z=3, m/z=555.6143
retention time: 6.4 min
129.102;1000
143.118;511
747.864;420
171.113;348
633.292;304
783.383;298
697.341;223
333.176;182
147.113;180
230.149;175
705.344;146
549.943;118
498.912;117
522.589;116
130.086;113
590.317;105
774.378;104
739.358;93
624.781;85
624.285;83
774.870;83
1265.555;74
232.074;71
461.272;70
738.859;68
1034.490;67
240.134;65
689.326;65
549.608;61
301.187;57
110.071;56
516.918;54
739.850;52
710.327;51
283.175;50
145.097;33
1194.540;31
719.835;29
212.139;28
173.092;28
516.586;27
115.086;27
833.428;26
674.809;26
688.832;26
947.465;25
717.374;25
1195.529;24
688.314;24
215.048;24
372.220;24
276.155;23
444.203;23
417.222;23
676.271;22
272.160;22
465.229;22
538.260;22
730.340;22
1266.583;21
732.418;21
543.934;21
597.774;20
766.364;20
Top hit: VATKAC(cam)SNKDEKGEK
How sure: 0.99
Modified residues: carbamidomethylation on C6
Molecular formula: C67H117N21O26S
Theoretical neutral mass: 1663.8199 Da
Precursor mass error: +0.7 ppm
Bonds covered: 13 of 14
Protein: A-kinase anchor protein 4 (AKAP4, Q5JQC9)
Organism: Homo sapiens
Fragment matches: y1-H2O (129.10); y1-NH3 (130.09); a2 (143.12); internal-AT-CO (145.10); y1 (147.11); b2 (171.11); internal-AT (173.09); internal-TK-H2O (212.14); internal-TK (230.15); internal-AC(cam) (232.07); b3 (272.16); y2 (276.16); internal-ATK-H2O (283.18); internal-ATK (301.19); y3 (333.18); y7^2 (417.22); y4 (461.27); y12^3 (465.23); y13^3 (498.91); y14^3 (522.59); b10^2 (538.26); p-H2O^3 (549.61); p-NH3^3 (549.94); y5 (590.32); y10^2 (597.77); y11-H2O^2 (624.29); y11-NH3^2 (624.78); y11^2 (633.29); y6-NH3 (688.31); y12-NH3^2 (688.83); y12^2 (697.34); y6 (705.34); y13-H2O^2 (738.86); y13-NH3^2 (739.36); y13^2 (747.86); y14-H2O^2 (774.38); y14-NH3^2 (774.87); y14^2 (783.38); y7 (833.43); y8 (947.47); y10 (1194.54)

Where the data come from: Organism(s): Homo sapiens. Experimental condition: material: ejaculated spermatozoa. The protein sample was treated with trypsin for digestion. MS/MS fragmentation: HCD.